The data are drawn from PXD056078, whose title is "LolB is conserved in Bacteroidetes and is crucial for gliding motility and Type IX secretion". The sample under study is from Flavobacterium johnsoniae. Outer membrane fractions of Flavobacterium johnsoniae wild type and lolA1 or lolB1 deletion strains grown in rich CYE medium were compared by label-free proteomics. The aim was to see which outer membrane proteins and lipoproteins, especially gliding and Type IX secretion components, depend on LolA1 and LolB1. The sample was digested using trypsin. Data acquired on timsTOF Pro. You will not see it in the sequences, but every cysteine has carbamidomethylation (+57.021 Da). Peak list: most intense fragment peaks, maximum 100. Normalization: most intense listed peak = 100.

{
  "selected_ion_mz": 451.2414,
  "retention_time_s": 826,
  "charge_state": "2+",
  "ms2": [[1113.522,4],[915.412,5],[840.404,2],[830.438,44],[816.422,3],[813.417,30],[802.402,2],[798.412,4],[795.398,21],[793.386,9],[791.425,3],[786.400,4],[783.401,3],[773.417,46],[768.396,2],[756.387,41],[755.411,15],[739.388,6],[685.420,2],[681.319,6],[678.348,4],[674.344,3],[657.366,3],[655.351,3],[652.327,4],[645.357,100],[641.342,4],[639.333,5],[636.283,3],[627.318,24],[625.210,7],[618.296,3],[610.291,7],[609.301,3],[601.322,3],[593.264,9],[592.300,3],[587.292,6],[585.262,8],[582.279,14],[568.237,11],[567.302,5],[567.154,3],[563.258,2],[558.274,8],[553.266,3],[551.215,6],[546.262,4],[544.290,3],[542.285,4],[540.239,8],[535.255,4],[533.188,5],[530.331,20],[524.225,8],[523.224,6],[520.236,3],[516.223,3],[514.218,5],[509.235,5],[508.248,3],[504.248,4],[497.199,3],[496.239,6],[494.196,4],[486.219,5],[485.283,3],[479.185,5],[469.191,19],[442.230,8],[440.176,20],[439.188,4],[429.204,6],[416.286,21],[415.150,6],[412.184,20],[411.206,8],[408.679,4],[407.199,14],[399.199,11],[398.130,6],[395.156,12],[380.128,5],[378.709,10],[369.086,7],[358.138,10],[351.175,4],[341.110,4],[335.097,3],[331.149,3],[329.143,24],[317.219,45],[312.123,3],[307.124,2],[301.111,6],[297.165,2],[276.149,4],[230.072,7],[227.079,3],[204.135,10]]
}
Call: AGQDNVLGK
Chance of being right: 0.99
PTMs: none | Formula: C37H64N12O14 | Monoisotopic mass: 900.4665 Da | Precursor error: +1.9 ppm | Explained intensity: 44% | Backbone bonds with an ion: 7 of 8 | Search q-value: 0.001 | Source protein: cytochrome-c oxidase (SAMN05444388_101275, A0A1M6RCL9) | Observed mass: 900.468 Da | Termini: one end was not made by the enzyme | Residues whose order the peaks leave open: G8-K9
Labelled peaks: 204.135 y2, 317.219 y3, 358.138 internal-QDN, 416.286 y4, 442.230 internal-DNVL, 530.331 y5, 568.237 b6-NH3, 585.262 b6, 645.357 y6, 681.319 b7-NH3, 755.411 y7-H2O, 756.387 y7-NH3, 773.417 y7, 813.417 y8-NH3, 830.438 y8